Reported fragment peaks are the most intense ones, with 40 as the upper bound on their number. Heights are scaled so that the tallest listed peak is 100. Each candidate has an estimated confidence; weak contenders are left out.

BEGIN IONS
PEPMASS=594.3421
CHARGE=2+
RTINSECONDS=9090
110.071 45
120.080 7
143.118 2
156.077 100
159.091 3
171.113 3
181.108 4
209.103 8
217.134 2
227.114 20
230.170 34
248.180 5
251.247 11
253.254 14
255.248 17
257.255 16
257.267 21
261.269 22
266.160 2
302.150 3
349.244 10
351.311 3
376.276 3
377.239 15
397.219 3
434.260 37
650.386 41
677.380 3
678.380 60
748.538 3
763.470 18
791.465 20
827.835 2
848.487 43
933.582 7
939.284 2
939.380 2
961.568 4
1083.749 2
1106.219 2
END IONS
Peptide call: [TMT6plex]-FGPFIGLAH, 0.99
Modifications: a TMT 6/10/11-plex tag on the N-terminus
Molecular formula: C56[13C]4H87N12[15N]O12
Calculated monoisotopic mass: 1186.6702 Da
Bond coverage: 7 of 8
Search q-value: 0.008
Termini: one end was not made by the enzyme
Order not fixed by the main ion series: P3-F4
Peak identities:
110.071 → H immonium
120.080 → F immonium
143.118 → internal IG-CO
156.077 → y1
171.113 → internal IG
209.103 → y2-H2O
227.114 → y2
230.170 → whole tag
302.150 → internal GPF
349.244 → a1
377.239 → b1
397.219 → y4
434.260 → b2
650.386 → a4
678.380 → b4
763.470 → a5
791.465 → b5
848.487 → b6
933.582 → a7
961.568 → b7

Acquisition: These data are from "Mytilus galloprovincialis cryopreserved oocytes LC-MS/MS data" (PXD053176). The material is from Mytilus galloprovincialis. Sample conditions: material: oocytes; multiplexed conditions: seawater control, DMSO 1.5 M, ethylene glycol 1.5 M, each cryoprotectant with flash freezing or monitored slow freezing; fraction: 8. Digested with trypsin. Instrument | LTQ Orbitrap Elite.